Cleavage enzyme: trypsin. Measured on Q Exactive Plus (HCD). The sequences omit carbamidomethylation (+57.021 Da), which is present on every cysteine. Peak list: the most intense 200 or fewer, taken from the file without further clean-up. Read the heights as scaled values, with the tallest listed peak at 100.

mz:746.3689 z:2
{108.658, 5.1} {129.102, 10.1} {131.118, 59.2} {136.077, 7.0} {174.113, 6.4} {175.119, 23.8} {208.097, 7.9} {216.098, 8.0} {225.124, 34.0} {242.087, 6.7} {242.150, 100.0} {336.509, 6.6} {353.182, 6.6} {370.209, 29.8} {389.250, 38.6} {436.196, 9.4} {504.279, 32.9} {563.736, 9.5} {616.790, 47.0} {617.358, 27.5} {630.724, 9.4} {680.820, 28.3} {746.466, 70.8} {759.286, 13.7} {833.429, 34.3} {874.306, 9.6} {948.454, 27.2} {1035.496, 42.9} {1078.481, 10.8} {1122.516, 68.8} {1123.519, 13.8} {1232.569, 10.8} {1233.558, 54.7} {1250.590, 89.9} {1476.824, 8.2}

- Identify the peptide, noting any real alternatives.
  LQQSSDSELDTLR (high)

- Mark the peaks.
  175.119: y1; 216.098: internal-QS; 225.124: b2-NH3; 242.150: b2; 353.182: b3-NH3; 370.209: b3; 389.250: y3; 504.279: y4; 616.790: y11-H2O++; 617.358: y5; 680.820: y12-H2O++; 833.429: y7; 948.454: y8; 1035.496: y9; 1122.516: y10; 1123.519: y10 isotope; 1232.569: y11-H2O; 1233.558: y11-NH3; 1250.590: y11

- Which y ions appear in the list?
  y1, y3, y4, y5, y7, y8, y9, y10 and y11.

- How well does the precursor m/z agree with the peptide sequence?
  Calculated m/z 746.3679 implies an error of +1.3 ppm.

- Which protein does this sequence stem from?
  Quorum-sensing regulator protein G (qseG, P0AD45, Escherichia coli), residues 166 to 178.